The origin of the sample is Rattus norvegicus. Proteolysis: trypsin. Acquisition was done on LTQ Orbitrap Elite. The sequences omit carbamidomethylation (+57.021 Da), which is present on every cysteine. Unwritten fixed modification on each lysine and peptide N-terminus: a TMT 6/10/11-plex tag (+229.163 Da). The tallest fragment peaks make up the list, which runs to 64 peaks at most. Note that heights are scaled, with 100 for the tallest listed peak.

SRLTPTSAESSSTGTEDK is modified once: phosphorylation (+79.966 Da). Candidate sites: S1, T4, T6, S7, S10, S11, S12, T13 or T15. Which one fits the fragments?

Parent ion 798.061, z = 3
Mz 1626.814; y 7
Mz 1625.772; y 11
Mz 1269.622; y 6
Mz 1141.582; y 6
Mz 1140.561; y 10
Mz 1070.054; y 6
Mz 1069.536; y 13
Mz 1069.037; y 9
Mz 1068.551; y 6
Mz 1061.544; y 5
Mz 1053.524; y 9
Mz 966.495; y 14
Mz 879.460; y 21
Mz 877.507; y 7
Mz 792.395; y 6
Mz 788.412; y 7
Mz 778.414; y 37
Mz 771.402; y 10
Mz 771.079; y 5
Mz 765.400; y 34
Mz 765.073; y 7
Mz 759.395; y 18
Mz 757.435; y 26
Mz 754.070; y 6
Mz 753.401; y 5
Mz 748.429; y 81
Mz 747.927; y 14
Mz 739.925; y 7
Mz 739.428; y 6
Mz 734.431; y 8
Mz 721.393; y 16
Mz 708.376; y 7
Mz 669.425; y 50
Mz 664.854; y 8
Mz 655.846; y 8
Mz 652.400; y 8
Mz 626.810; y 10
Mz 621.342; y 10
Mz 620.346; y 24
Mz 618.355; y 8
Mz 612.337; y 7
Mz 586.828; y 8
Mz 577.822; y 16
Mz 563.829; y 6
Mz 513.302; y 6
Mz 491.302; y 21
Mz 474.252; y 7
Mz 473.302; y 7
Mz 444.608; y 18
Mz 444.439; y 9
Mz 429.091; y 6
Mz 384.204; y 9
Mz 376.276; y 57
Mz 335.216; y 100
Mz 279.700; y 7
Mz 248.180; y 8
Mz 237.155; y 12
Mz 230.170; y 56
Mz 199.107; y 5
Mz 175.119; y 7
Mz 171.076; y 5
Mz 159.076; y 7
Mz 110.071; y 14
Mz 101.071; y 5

Result: site T4, SRLT[+79.9663]PTSAESSSTGTEDK. The ions b4^2+ at 384.204 and y14 at 1625.772 fit T4 and not T6. Fits T4, not S1: b2^2+ at 237.155 and b2 at 473.302. The observation of b4^2+ at 384.204 and y14 at 1625.772 is consistent with T4 and inconsistent with S7.

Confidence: 98%
Labelled peaks:
335.216: b4-H3PO4^2+
376.276: y1
230.170: tag ion
669.425: b4-H3PO4
778.414: y5
765.400: parent-H3PO4^3+
620.346: y3
491.302: y2
879.460: y6
577.822: b9-H3PO4^2+
721.393: y4
966.495: y7
237.155: b2^2+
1625.772: y14
626.810: b9^2+
1140.561: y9
621.342: b10-H3PO4^2+
1053.524: y8
384.204: b4^2+
664.854: b11-H3PO4^2+
159.076: int(SA)
474.252: b6-H2O^2+
473.302: b2
708.376: b12-H3PO4^2+
513.302: b8-H3PO4^2+
199.107: int(PT)